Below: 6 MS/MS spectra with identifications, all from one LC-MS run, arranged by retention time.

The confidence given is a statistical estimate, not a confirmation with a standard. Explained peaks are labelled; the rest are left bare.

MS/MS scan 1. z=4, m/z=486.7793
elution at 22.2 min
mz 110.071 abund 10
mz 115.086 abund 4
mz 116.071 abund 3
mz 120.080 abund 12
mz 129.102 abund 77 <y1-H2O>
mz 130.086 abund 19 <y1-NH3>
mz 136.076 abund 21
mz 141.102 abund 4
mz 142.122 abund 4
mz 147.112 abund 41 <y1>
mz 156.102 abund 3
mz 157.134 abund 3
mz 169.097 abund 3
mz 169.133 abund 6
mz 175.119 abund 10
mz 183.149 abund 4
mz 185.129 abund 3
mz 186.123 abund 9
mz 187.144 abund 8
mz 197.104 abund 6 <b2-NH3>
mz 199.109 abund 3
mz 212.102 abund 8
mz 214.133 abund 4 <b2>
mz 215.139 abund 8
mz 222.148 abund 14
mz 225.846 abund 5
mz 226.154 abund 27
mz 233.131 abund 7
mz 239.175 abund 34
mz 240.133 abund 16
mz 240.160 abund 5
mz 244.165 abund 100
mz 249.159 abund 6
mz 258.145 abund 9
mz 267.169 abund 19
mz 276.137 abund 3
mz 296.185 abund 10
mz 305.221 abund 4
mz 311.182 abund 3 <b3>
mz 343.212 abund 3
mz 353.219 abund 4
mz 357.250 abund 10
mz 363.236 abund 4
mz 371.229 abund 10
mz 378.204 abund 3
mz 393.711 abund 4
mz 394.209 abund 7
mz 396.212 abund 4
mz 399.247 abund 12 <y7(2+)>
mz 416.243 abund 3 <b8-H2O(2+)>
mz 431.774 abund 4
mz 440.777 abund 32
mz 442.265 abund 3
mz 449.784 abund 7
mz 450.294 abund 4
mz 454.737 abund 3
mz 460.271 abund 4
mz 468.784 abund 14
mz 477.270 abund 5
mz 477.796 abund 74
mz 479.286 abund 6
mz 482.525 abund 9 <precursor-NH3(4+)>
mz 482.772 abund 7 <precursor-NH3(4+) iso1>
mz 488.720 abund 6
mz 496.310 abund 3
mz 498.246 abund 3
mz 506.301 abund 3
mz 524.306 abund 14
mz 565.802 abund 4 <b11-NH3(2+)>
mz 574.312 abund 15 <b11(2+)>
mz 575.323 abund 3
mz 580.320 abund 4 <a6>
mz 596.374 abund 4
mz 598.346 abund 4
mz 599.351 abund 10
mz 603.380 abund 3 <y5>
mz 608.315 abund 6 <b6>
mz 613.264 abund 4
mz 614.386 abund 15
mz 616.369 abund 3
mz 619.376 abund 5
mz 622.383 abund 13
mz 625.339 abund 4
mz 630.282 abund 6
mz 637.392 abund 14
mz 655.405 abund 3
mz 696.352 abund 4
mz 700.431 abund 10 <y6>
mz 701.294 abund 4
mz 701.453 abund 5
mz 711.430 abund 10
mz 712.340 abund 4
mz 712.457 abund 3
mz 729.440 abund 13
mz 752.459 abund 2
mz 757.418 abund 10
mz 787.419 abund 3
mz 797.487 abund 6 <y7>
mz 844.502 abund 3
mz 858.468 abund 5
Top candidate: GRPPAEKLSPNPPNLTKK
Conf.: high, 90%
Precursor error: -3.7 ppm | Matched intensity: 23% | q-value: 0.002 | Precursor neutral mass: 1943.088 Da

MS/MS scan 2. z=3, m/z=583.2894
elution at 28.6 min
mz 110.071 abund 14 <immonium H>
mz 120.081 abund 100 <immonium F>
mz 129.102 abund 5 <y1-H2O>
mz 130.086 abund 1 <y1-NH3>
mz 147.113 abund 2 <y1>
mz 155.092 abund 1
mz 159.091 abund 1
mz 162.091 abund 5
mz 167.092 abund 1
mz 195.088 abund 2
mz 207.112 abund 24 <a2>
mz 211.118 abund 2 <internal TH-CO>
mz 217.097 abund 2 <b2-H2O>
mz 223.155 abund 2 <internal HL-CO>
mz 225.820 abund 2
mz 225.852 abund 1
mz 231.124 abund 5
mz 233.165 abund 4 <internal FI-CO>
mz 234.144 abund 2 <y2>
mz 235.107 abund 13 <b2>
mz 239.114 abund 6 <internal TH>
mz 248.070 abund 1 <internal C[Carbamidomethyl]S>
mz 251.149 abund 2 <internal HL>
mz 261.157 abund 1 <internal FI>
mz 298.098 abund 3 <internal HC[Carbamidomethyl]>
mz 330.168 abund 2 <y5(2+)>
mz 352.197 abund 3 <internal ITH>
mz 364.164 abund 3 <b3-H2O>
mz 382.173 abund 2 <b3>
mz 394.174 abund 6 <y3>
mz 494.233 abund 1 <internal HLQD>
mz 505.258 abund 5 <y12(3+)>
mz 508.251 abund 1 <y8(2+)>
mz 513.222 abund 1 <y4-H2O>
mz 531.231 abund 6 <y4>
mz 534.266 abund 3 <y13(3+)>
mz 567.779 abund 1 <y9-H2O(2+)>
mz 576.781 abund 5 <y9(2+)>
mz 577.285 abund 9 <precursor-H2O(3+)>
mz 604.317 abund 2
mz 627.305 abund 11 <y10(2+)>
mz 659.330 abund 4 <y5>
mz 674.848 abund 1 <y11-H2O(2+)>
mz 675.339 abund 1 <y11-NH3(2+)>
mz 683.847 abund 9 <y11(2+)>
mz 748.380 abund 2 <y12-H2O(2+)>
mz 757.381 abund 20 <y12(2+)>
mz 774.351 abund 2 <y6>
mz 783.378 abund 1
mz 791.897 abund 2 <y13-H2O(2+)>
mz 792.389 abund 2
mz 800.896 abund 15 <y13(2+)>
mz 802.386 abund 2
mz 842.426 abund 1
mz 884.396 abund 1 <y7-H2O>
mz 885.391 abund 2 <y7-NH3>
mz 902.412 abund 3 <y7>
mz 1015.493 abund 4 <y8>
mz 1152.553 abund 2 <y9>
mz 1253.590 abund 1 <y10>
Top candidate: FSFITHLQDKHC[Carbamidomethyl]SK
Conf.: very high, 99%
Precursor error: -2.7 ppm | Matched intensity: 92% | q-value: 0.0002 | Precursor neutral mass: 1746.846 Da

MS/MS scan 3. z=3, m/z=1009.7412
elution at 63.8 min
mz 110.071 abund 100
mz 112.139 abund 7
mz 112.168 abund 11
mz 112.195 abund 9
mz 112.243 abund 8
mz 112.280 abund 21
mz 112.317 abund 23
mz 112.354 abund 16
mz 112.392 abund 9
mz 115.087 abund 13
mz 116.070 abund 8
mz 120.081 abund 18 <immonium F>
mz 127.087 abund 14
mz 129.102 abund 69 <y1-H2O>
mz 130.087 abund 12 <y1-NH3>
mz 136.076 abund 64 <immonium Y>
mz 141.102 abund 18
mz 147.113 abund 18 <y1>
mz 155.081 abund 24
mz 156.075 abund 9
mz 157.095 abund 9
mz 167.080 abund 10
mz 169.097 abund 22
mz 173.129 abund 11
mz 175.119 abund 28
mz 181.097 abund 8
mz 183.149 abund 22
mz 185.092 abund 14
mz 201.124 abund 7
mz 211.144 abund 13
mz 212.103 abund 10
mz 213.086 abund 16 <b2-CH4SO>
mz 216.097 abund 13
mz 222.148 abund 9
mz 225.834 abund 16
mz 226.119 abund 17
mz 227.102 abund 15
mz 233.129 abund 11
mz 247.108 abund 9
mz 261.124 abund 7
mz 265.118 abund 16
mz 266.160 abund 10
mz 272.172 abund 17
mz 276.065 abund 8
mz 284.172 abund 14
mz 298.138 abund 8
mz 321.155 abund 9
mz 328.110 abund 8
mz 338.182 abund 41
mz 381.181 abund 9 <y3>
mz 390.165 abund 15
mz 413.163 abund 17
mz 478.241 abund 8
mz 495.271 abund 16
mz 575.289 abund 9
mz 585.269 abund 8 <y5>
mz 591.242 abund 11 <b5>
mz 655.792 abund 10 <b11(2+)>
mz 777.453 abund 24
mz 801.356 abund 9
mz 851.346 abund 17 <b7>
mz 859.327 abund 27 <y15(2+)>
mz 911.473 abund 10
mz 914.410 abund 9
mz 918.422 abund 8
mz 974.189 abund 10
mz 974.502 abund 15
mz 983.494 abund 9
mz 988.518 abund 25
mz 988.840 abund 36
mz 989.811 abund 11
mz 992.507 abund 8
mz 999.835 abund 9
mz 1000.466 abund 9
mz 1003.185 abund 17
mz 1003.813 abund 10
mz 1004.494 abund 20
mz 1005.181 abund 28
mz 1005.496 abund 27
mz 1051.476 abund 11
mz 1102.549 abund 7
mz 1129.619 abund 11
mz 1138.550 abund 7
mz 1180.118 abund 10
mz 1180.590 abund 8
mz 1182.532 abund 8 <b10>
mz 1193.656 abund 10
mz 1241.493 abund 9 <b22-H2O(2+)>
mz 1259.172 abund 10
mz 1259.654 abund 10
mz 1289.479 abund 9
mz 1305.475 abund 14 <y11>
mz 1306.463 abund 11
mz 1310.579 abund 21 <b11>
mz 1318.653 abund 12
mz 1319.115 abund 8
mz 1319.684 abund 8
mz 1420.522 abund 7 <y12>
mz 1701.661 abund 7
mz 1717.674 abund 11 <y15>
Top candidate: M[Oxidation]EKGEPYMSIQPAEDPDDYDDGFSM[Oxidation]K
Conf.: high, 85%
Other candidates: MEKGEPYM[Oxidation]SIQPAEDPDDYDDGFSM[Oxidation]K, very low, 5%
The site of the modification is ambiguous.
Precursor error: -4.2 ppm | Matched intensity: 23% | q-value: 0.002 | Precursor neutral mass: 3026.202 Da

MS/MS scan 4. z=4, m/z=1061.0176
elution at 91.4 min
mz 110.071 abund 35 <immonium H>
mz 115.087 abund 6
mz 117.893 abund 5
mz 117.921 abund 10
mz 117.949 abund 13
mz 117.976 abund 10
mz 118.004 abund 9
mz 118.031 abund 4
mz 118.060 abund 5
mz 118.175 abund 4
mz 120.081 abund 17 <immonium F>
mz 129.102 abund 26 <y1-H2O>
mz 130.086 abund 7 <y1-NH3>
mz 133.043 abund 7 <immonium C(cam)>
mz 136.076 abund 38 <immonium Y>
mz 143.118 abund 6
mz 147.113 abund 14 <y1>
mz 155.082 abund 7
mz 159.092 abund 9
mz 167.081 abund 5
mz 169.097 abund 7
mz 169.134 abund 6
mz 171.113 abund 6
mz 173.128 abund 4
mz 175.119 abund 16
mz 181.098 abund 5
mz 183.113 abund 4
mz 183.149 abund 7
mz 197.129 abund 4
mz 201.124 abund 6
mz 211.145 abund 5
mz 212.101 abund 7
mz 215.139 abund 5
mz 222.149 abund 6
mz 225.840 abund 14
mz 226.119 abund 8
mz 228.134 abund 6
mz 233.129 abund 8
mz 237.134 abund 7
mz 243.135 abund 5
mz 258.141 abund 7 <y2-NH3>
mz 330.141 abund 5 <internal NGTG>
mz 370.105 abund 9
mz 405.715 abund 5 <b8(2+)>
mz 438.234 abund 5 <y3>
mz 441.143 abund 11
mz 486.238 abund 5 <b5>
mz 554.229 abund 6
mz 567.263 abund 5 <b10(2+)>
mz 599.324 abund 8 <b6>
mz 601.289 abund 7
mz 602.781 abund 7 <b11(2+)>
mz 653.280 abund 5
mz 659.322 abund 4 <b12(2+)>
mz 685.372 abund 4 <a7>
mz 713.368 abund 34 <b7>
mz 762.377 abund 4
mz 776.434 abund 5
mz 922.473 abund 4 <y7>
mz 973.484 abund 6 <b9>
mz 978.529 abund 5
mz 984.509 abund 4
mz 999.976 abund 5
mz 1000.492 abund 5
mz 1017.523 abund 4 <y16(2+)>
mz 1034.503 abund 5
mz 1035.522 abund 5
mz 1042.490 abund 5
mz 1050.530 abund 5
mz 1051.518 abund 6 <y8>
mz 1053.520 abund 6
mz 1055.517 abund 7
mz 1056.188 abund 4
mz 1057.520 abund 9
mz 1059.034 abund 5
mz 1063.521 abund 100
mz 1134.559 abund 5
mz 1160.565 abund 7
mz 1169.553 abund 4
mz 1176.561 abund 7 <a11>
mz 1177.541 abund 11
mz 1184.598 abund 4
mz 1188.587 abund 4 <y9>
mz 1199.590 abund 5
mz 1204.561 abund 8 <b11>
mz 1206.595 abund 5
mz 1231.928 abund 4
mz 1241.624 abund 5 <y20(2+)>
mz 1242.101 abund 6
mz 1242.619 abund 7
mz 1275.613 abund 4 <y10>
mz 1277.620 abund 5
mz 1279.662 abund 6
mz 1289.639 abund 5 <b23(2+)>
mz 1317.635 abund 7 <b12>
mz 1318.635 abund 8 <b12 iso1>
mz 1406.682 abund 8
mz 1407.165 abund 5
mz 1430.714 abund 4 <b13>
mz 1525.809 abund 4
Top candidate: RNGTGINPYC[Carbamidomethyl]ALIEEAYGLDKIEFLQSHENQEIYQK
Conf.: very high, 99%
Precursor error: -2.9 ppm | Matched intensity: 36% | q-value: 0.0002 | Precursor neutral mass: 4240.041 Da

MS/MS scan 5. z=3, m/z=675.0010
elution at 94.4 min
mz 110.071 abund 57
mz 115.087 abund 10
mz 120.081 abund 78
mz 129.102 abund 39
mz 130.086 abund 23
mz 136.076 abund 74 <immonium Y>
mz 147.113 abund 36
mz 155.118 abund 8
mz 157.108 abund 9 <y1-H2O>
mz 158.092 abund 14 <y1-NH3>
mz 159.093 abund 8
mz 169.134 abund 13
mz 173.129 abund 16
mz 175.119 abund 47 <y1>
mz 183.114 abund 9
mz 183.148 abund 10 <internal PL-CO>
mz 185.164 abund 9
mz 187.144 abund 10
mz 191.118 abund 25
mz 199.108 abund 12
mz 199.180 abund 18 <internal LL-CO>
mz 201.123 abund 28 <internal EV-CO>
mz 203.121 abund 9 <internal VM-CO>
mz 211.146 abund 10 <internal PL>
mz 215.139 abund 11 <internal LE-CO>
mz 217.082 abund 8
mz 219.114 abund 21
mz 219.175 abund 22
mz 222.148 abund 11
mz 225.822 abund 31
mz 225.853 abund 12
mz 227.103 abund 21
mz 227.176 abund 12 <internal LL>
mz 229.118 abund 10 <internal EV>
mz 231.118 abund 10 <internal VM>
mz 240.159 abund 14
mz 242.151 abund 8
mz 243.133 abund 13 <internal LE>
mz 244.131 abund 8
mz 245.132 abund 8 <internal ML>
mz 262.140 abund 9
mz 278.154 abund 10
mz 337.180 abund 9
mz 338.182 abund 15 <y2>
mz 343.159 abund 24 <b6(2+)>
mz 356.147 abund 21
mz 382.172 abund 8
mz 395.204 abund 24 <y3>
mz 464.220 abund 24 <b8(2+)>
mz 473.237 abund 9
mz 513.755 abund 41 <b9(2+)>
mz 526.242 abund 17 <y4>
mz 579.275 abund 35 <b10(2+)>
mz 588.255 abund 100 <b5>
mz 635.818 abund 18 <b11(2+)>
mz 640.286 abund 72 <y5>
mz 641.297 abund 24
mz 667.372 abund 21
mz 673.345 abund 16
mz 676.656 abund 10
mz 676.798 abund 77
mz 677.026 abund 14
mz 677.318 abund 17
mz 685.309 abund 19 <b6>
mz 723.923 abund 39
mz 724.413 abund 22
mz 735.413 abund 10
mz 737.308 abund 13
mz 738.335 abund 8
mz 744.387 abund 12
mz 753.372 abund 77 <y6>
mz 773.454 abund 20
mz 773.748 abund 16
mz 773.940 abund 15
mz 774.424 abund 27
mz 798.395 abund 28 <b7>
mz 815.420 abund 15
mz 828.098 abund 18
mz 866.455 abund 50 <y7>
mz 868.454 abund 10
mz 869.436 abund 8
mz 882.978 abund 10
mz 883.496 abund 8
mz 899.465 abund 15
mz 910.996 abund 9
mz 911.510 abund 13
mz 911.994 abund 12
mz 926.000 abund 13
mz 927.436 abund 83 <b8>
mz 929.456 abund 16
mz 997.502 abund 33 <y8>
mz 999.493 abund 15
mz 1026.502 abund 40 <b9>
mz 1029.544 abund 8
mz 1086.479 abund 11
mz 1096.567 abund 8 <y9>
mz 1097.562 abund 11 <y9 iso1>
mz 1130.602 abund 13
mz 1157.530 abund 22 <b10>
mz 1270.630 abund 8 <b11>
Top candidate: RMNADPLEVMLLNMGYR
Conf.: very high, 99%
Precursor error: -1.8 ppm | Matched intensity: 48% | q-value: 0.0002 | Precursor neutral mass: 2021.981 Da

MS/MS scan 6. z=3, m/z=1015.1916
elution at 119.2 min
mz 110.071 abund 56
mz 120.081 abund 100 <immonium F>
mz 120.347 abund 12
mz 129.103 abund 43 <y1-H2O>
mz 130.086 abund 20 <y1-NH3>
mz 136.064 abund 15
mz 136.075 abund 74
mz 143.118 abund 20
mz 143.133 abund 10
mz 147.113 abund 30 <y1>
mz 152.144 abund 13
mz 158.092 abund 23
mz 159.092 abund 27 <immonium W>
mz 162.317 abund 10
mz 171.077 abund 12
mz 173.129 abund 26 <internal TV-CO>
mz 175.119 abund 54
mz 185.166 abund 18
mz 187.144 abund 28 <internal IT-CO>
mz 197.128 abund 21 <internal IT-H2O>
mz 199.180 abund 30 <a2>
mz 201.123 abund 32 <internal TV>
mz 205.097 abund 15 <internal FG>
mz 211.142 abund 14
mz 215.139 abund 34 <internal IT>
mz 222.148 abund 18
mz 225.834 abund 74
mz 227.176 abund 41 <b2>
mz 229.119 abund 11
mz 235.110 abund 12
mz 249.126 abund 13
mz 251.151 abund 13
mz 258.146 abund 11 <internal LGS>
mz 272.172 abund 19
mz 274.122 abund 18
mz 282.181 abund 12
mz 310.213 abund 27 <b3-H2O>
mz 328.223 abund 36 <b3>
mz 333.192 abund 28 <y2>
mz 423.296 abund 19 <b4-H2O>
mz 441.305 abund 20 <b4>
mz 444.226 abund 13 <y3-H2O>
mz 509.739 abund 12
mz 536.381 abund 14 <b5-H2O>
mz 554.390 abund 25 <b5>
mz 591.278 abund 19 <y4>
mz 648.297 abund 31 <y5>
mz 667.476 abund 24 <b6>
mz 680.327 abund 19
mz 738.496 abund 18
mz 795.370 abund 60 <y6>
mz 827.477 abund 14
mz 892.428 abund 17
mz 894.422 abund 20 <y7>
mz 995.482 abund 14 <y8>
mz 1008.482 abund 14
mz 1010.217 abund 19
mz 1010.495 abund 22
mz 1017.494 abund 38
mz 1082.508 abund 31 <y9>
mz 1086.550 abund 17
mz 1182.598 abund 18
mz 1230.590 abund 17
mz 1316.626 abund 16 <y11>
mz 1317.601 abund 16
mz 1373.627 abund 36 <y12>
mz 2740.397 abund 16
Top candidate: IITLLLANAGVFDDTLGSFSTVFGEEWK
Conf.: very high, 99%
Precursor error: -2.0 ppm | Matched intensity: 53% | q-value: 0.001 | Precursor neutral mass: 3042.553 Da

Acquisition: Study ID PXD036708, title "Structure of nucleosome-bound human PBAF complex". The sample was sourced from Homo sapiens. Sample details: strain: Expi293F; material: purified recombinant PBAF complex bound to acetylated nucleosome; treatment: DSS cross-linking with ADP-BeF3. Proteolytic enzyme: trypsin. Mass spectrometer Q Exactive, fragmentation HCD.